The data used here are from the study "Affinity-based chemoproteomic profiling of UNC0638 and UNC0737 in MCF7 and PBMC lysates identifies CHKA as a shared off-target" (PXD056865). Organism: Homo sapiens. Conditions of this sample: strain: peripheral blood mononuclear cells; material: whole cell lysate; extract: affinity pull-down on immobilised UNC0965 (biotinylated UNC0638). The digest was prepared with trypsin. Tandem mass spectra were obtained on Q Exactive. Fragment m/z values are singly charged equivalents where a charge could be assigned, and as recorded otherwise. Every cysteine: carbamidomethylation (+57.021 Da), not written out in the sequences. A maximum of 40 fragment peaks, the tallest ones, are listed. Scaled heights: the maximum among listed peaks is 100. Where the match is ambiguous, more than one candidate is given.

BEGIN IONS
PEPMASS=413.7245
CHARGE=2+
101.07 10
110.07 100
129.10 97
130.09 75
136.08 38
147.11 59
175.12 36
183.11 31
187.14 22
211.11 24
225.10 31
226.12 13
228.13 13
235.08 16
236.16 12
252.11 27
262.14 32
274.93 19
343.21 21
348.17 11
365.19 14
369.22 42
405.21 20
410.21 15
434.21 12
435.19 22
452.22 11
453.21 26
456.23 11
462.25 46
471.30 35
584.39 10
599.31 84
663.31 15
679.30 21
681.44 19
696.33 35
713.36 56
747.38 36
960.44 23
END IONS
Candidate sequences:
1. LNHSLDK (confidence 0.99)
Chemical formula: C35H59N11O12; Precursor mass error: -0.0 ppm; Intensity explained: 65%; Protein match: Phospholipase B-like 1 (PLBD1, Q6P4A8); Residues: 365-371; Protein's organism: Homo sapiens; Order not shown by the fragments: none
Annotation: 110.07 is immonium H; 129.10 is y1-H2O; 599.31 is y5; 130.09 is y1-NH3; 147.11 is y1; 713.36 is y6; 462.25 is y4; 696.33 is y6-NH3; 262.14 is y2; 225.10 is internal HS; 252.11 is internal NH; 453.21 is internal HSLD; 211.11 is b2-NH3; 435.19 is b4-NH3; 405.21 is prec-NH3^2+; 663.31 is b6-NH3; 365.19 is b3; 228.13 is b2; 434.21 is b4-H2O; 348.17 is b3-NH3; 452.22 is b4